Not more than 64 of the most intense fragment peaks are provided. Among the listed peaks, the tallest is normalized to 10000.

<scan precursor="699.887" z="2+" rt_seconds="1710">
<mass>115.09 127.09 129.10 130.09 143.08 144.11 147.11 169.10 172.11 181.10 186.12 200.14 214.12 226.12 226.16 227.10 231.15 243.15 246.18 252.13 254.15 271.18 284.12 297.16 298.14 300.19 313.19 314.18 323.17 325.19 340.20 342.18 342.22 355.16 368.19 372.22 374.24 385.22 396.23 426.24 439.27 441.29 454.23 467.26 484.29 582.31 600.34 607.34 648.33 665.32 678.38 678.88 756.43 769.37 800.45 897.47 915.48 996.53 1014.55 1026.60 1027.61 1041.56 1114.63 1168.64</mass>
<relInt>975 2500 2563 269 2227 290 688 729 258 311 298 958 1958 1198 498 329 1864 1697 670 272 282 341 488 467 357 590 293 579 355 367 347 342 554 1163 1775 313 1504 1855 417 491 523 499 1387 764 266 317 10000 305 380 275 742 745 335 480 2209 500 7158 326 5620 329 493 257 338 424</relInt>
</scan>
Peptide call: AAAK[+43.0058]VDTVPEGAVK - 90%
PTMs: carbamylation on K4; Molecular formula: C60H103N17O21; Calculated monoisotopic mass: 1397.7514 Da; Explained intensity: 72%; Precursor neutral mass: 1397.759 Da; Residues the ladder does not order: T7-V8, P9-E10, G11-A12
Explained peaks: {"600.34": "y6", "915.48": "y9", "1014.55": "y10", "129.10": "y1-H2O", "143.08": "b2", "800.45": "y8", "214.12": "b3", "385.22": "b4", "368.19": "b4-NH3", "243.15": "internal-AK[+43.0058]", "374.24": "y4", "454.23": "internal-PEGAV", "355.16": "internal-PEGA", "115.09": "a2", "467.26": "b5-NH3", "147.11": "y1", "246.18": "y2", "300.19": "y3-NH3", "314.18": "internal-AAK[+43.0058]", "342.22": "internal-AK[+43.0058]V", "897.47": "y9-H2O", "284.12": "internal-PEG", "271.18": "internal-K[+43.0058]V", "227.10": "internal-PE", "996.53": "y10-H2O", "186.12": "a3", "130.09": "y1-NH3", "484.29": "b5"}

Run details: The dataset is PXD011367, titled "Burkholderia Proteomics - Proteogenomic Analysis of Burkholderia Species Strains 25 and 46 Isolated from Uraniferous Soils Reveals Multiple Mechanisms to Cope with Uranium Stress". The analysed material came from Burkholderia sp. H5.7(2011). Conditions of this sample: strain: SRS-46; genome: SAMN08567954; material: cells; treatment: untreated (no uranium); dose: 0 µM uranium; time: 1 day; medium: 4 M medium with 0.04% yeast extract. Enzyme used for proteolysis: trypsin. Instrument | Q Exactive.